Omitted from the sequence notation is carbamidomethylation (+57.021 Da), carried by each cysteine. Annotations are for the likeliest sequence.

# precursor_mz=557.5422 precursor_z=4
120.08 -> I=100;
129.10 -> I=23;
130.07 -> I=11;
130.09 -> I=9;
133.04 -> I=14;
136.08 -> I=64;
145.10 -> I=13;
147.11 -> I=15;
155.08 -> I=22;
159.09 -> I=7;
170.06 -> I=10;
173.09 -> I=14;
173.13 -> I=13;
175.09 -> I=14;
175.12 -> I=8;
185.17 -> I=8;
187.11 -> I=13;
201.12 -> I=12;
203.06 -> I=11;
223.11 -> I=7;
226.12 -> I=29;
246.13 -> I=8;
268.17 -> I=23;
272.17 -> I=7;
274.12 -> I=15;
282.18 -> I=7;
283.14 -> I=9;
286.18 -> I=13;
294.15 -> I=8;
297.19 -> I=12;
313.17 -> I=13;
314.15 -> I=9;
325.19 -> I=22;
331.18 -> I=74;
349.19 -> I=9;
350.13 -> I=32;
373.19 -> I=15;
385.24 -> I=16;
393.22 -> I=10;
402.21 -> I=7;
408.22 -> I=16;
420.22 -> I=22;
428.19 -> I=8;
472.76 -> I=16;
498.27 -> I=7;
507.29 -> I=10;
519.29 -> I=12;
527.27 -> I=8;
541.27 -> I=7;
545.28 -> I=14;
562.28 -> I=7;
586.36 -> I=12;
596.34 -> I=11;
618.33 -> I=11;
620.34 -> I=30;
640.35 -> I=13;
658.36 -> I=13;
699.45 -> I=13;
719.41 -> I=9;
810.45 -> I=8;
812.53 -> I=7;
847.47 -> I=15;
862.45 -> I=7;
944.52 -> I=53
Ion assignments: 147.11 is y1 +K | 349.19 is y2 +W[+15.9949] | 420.22 is y3 +A | 519.29 is y4 +V | 620.34 is y5 +T | 719.41 is y6 +V | 847.47 is y8 +GA | 944.52 is y9 +P | 472.76 is y9^2 | 173.09 is b2 +AT | 286.18 is b3 +L | 385.24 is b4 +V | 545.28 is b5 +C | 658.36 is b6 +L | 129.10 is y1-H2O | 130.09 is y1-NH3 | 331.18 is y2-H2O | 402.21 is y3-H2O | 155.08 is b2-H2O | 268.17 is b3-H2O | 527.27 is b5-H2O | 640.35 is b6-H2O | 145.10 is a2 | 173.13 is internal-IS-CO | 201.12 is internal-IS | 226.12 is internal-PGA | 246.13 is internal-CL-CO | 274.12 is internal-CL | 325.19 is internal-PGAV | 350.13 is internal-SDF | 373.19 is internal-LVC | 120.08 is imm. F | 133.04 is imm. C(cam) | 136.08 is imm. Y | 159.09 is imm. W
Peptide call: ATLVCLISDFYPGAVTVAW[+15.9949]K
Confidence: 90%
PTMs: oxidation on W19
Error: +0.1 ppm
Bond coverage: 13 of 19
Observed mass: 2226.140 Da

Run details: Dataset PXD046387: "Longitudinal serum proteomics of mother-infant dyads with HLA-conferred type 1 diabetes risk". The sample analysed here came from Homo sapiens. The sample: material: serum; clinical group: HLA-conferred type 1 diabetes risk; time: time of delivery. The sample was digested using trypsin. Acquisition details: instrument Q Exactive HF, fragmentation HCD.